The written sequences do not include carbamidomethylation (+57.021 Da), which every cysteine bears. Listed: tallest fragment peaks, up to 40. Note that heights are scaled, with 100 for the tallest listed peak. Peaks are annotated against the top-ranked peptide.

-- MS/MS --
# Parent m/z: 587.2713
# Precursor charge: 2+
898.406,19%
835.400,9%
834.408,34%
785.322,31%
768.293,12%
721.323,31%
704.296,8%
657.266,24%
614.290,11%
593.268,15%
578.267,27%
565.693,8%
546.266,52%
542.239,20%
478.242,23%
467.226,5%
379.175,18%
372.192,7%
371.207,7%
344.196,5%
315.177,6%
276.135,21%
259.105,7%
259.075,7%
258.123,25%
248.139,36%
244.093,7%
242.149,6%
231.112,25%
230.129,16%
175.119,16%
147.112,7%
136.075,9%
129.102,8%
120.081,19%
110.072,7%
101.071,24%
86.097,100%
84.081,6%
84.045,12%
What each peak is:
* 84.045 = Imm-Q-NH3
* 86.097 = Imm-L/I
* 101.071 = a1+
* 120.081 = Imm-F
* 136.075 = Imm-Y
* 175.119 = y1+
* 242.149 = int. IQ
* 244.093 = int. QD
* 248.139 = a2+
* 258.123 = b2-H2O+
* 259.105 = b2-NH3+
* 276.135 = b2+
* 315.177 = y3-CH4SO+
* 371.207 = b3-H2O+
* 372.192 = b3-NH3+
* 379.175 = y3+
* 478.242 = y4-CH4SO+
* 542.239 = y4+
* 578.267 = precursor-H2O++
* 593.268 = y5-CH4SO+
* 614.290 = b5-H2O+
* 657.266 = y5+
* 721.323 = y6-CH4SO+
* 768.293 = y6-NH3+
* 785.322 = y6+
* 834.408 = y7-CH4SO+
* 835.400 = y7-CH4SO+ M+1
* 898.406 = y7+
Ranking:
* QFIQDYGM[+15.9949]R: confident, 99%
Formula: C51H76N14O16S
Matched intensity: 79%
Bonds covered: 6 of 8
Protein match: Protein MMS22-like (MMS22L, Q6ZRQ5)

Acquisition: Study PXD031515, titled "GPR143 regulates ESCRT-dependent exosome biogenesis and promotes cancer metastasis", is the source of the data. Species sampled: Homo sapiens. Spectra were acquired on Q Exactive.